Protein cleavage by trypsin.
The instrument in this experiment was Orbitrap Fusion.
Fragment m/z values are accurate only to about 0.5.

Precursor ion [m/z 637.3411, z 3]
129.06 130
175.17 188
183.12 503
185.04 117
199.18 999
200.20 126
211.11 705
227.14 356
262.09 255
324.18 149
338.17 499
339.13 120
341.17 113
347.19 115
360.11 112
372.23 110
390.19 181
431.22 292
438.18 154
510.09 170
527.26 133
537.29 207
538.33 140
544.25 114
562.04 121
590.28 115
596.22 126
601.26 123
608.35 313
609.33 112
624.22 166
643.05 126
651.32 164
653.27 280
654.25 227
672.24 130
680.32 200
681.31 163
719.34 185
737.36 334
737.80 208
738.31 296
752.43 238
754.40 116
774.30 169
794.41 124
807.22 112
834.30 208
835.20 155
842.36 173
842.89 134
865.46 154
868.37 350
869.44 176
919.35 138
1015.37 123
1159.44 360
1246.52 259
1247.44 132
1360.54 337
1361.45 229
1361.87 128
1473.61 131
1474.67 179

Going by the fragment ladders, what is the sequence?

The 3+ precursor at m/z 637.3411 corresponds to a neutral mass of 1909.001 Da.

y ions read from the C-terminal end; the starting point is water plus a proton (19.018):
y2 262.09: +243.07 = possibly D + K/Q, or E + N, or G + W, or R + S
y3 390.19: +128.10 = K/Q
y4 537.29: +147.10 = F
y5 608.35: +71.06 = A
y6 737.36: +129.01 = E
y7 868.37: +131.01 = M
y8 1015.37: +147.00 = F
y10 1159.44: +144.07 = possibly G + S
y11 1246.52: +87.08 = S
y12 1360.54: +114.02 = N
y13 1473.61: +113.07 = L/I
The whole peptide (MH+) lies 436.40 above the last y ion, matching an unresolved gap

Take a proton (1.007) as the start and read the b series from the N-terminus:
b2 227.14: +226.13 = possibly E + P, or L/I + L/I
b3 324.18: +97.04 = P

Joining the ladders at b 324.18 and y 1473.61: 113.23 = L/I

Sequence with mass gaps: [gap 226.13]PLLNS[gap 144.07]FMEAF(K/Q)[gap 243.07]. Read L as L or I.

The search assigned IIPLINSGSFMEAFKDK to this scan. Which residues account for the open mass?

226.13 = II (calculated 226.168)
144.07 = GS (calculated 144.053)
243.07 = DK (calculated 243.122)
The peptide's calculated mass is 1909.002 Da.

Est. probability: 99%
Annotated peaks: 129.06 y1-H2O; 199.18 a2; 227.14 b2; 262.09 y2; 324.18 b3; 372.23 y3-H2O; 390.19 y3; 537.29 y4; 562.04 y15+++; 590.28 y5-H2O; 608.35 y5; 609.33 y5 M+1; 624.22 y11++; 719.34 y6-H2O; 737.36 y6; 737.80 y13++; 842.36 y15++; 868.37 y7; 869.44 y7 M+1; 1015.37 y8; 1159.44 y10; 1246.52 y11; 1247.44 y11 M+1; 1360.54 y12; 1361.45 y12 M+1; 1473.61 y13